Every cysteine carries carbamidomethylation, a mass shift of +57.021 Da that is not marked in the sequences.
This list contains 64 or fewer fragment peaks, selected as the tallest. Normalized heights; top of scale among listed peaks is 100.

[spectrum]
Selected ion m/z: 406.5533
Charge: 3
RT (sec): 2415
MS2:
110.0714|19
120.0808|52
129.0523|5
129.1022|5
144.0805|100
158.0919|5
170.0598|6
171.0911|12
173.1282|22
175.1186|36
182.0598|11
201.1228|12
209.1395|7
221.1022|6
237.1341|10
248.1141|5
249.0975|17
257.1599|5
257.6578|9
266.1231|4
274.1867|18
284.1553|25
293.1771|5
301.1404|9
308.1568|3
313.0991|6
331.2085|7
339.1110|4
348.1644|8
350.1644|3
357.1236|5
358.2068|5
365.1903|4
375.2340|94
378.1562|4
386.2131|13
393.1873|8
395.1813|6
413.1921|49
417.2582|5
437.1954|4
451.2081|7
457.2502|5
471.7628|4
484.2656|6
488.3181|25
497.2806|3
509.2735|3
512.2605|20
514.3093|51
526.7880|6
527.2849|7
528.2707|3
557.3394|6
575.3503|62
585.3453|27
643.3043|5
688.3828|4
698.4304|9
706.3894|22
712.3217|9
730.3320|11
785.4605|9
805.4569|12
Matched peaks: imm. H = 110.07; imm. F = 120.08; y1-NH3 = 158.09; internal-SI-CO = 173.13; y1 = 175.12; internal-SI = 201.12; internal-HV-CO = 209.14; internal-HV = 237.13; y2-NH3 = 257.16; internal-QH = 266.12; y2 = 274.19; y3-NH3 = 358.21; internal-QHV = 365.19; y3 = 375.23; b3-H2O = 395.18; b3 = 413.19; y8++ = 471.76; a4 = 484.27; y4 = 488.32; b4 = 512.26; y9-H2O++ = 526.79; y9-H2O++ isotope = 527.28; y5-H2O = 557.34; y5 = 575.35; b5 = 643.30; y6-H2O = 688.38; y6 = 706.39; b6-H2O = 712.32; b6 = 730.33; y7 = 805.46
Sequence: FQHVMSITVR, probability 99%
Mods: none; Theoretical neutral mass: 1216.6387 Da; Mass error: -0.5 ppm; Share of listed intensity explained: 58%; Backbone bonds with an ion: 8 of 9; Protein's organism: Homo sapiens; Observed mass: 1216.638 Da; Order not shown by the fragments: F1-Q2

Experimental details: The origin of the sample is Homo sapiens. Enzymatic digestion was performed using trypsin. Spectra were acquired by HCD fragmentation.